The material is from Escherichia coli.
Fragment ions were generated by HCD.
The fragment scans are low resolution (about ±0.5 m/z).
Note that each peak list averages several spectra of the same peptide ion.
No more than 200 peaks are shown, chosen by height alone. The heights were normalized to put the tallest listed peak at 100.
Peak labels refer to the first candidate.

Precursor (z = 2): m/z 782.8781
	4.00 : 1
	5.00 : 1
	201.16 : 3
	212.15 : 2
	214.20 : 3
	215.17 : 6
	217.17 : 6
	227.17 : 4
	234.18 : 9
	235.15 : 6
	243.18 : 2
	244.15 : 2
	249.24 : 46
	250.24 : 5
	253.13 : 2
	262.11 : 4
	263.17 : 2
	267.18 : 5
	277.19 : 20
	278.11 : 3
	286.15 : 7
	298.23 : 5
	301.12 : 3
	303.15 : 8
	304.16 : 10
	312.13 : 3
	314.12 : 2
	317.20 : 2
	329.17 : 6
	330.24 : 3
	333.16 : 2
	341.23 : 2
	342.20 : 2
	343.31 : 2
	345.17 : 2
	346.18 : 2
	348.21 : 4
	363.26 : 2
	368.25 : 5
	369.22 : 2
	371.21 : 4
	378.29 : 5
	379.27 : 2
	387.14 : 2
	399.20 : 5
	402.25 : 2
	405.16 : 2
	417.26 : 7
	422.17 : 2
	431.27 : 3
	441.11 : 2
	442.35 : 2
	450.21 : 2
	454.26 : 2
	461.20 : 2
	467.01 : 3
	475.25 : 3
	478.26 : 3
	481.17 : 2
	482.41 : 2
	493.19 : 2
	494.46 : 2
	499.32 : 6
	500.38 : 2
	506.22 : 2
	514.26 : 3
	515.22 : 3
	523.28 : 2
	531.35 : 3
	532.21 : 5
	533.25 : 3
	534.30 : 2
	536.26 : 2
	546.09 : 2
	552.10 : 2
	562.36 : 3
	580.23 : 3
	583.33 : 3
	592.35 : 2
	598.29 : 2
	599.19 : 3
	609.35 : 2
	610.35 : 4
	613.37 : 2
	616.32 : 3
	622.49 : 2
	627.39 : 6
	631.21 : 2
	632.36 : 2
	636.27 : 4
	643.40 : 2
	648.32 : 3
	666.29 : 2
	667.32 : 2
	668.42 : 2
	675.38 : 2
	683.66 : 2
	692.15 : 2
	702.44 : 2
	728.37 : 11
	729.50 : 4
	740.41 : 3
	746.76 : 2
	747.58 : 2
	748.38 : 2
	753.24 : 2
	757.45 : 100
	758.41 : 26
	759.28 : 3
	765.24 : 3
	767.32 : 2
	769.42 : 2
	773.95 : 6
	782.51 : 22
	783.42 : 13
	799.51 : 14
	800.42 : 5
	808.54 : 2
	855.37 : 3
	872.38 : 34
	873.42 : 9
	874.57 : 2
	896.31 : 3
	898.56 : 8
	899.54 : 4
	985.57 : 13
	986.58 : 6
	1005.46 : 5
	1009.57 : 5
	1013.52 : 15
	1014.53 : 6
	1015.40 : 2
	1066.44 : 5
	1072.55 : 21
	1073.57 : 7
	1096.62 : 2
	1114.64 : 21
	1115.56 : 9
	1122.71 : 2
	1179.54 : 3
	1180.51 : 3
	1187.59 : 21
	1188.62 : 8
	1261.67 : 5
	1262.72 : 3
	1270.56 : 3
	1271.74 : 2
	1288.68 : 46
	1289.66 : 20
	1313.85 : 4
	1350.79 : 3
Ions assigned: 304.16 [y(2) +ER], 417.26 [y(3) +L], 757.45 [y(6) +PNE], 872.38 [y(7) +D], 985.57 [y(8) +L], 1072.55 [y(9) +S], 1187.59 [y(10) +D], 1288.68 [y(11) +T], 277.19 [b(2) +YL], 378.29 [b(3) +T], 580.23 [b(5) +DS], 1261.67 [b(11)], 286.15 [y(2)-H2O], 740.41 [y(6)-NH3], 855.37 [y(7)-NH3], 475.25 [b(4)-H2O], 562.36 [b(5)-H2O], 675.38 [b(6)-H2O], 249.24 [a(2)], 758.41 [y(6) isotope], 873.42 [y(7) isotope], 986.58 [y(8) isotope], 1073.57 [y(9) isotope], 1188.62 [y(10) isotope], 1262.72 [b(11) isotope], 1289.66 [y(11) isotope]
Interpretation: YLTDSLDPNELER, probability 99%
PTMs: none
Monoisotopic mass: 1563.7417 Da
Intensity explained: 48%
Organism: Escherichia coli
Residues the ladder does not order: Y1-L2, P8-E10, E12-R13